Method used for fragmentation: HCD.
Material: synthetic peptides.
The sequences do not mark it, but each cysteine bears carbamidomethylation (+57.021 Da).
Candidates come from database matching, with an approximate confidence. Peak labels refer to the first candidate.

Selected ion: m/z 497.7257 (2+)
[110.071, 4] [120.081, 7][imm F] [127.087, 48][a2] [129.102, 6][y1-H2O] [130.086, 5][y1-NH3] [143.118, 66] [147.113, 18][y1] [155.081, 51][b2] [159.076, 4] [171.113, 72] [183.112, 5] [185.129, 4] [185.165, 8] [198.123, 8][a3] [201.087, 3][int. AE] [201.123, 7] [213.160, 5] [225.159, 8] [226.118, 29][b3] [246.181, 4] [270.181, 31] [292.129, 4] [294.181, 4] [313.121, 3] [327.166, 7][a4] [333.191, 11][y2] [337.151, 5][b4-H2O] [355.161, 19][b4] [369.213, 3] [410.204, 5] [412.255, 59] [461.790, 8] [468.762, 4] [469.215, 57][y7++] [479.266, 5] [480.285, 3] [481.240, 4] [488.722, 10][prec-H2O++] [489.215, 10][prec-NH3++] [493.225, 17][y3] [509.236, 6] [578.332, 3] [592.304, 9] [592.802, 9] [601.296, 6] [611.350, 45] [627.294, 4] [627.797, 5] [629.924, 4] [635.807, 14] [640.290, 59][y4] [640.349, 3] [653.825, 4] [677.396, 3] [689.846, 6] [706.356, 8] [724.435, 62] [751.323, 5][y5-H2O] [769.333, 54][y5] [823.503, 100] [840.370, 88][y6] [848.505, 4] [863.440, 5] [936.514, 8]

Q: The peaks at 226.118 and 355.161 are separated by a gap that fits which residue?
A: For a gap of 129.043, the match is glutamate (E), with residue mass 129.043.

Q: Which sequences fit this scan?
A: GPAEFCWK, very strong, 99%